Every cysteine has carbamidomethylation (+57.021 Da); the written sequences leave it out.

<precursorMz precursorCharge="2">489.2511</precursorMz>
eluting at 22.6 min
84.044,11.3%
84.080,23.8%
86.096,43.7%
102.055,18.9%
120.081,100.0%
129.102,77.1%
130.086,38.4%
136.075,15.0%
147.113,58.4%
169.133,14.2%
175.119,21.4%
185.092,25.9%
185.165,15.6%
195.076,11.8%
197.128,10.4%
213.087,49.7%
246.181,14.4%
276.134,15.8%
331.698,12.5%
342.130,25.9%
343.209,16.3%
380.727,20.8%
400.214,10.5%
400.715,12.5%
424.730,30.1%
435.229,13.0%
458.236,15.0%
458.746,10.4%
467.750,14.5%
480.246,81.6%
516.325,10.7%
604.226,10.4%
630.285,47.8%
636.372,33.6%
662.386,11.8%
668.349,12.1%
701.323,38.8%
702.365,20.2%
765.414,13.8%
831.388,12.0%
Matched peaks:
y1 +K 147.113
y2 +V 246.181
y5 +FDK 636.372
y6 +E 765.414
b2 +(+26.02)-EG 213.087
b3 +E 342.130
b5 +FD 604.226
b7 +KV 831.388
y1-H2O 129.102
y1-NH3 130.086
b2-H2O 195.076
a2 185.092
precursor-H2O²⁺ 480.246
E-H2O immonium 84.044
K-NH3 immonium 84.080
E immonium 102.055
F immonium 120.081
Likeliest peptide: (+26.02)-EGEFDKVK
Confidence: tentative, 55%
Observed mass: 976.488 Da

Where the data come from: Species sampled: Prevotella intermedia ATCC 25611 = DSM 20706. The sample: strain: ATCC 25611. For digestion, trypsin was used. The peptides were measured on Orbitrap Fusion Lumos.